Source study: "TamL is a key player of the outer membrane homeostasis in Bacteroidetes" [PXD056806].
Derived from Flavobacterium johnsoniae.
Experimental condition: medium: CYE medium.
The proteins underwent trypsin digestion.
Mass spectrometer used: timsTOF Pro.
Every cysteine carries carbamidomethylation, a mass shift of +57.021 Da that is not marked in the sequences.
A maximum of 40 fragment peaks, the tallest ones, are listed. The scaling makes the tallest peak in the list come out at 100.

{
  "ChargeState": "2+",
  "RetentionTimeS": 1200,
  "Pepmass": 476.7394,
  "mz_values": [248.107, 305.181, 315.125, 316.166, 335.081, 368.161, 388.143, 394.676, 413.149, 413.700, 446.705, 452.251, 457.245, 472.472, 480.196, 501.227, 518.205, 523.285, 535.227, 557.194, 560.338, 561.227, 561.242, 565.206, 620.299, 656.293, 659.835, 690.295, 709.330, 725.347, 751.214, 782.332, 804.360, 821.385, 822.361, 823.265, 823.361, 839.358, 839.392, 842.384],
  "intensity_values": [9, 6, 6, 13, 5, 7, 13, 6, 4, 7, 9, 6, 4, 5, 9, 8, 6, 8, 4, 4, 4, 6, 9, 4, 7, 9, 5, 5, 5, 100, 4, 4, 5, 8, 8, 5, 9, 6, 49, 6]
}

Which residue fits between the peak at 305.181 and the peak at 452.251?
With a residue mass of 147.068, phenylalanine (F) matches the gap of 147.070.

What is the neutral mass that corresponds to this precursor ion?
(m/z − 1.00728) × 2 = 951.464 Da.

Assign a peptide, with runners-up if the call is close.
{"INSDAFSAK": "99%"}

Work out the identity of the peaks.
y3 = 305.181 | int(NSDA) = 388.143 | y4 = 452.251 | b5 = 501.227 | y5 = 523.285 | y6-H2O = 620.299 | y7 = 725.347 | y8-H2O = 821.385 | y8-NH3 = 822.361 | y8 = 839.392

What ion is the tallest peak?
m/z 725.347 represents y7, namely the last 7 residues (SDAFSAK), charge 1+.

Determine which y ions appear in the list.
y3, y4, y5, y7 and y8.

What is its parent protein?
Putative auto-transporter adhesin, head GIN domain (SAMN05444388_115106, A0A1M5V383), residues 127 to 135.

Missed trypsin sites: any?
Count: 0.